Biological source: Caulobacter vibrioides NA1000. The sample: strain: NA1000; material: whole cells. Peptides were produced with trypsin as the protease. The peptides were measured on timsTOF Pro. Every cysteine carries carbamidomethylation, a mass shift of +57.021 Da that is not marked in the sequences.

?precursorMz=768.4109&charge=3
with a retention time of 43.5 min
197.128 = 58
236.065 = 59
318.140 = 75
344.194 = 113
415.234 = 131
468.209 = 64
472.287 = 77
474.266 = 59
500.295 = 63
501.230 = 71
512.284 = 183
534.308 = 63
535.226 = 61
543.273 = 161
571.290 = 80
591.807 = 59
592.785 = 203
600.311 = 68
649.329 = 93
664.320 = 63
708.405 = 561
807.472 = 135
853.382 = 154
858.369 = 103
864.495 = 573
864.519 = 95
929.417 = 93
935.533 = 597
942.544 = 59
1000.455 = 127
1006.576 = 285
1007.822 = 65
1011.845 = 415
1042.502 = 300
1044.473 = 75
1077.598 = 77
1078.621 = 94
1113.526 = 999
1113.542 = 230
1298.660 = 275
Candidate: IFSTQDHAAAAIAAAGVPVFAFK
Chance of being right: 0.90
Modified residues: none
Precursor mass error: -0.1 ppm
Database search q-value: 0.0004
Taxon: Caulobacter vibrioides
Observed mass: 2302.211 Da
Cleavage: one end was not made by the enzyme
Identified fragments: 197.128 -> int(VP), 344.194 -> int(PVF), 415.234 -> int(PVFA), 512.284 -> y4, 649.329 -> b13^2, 708.405 -> y6, 807.472 -> y7, 864.495 -> y8, 935.533 -> y9, 1006.576 -> y10, 1042.502 -> b10, 1077.598 -> y11, 1113.526 -> b11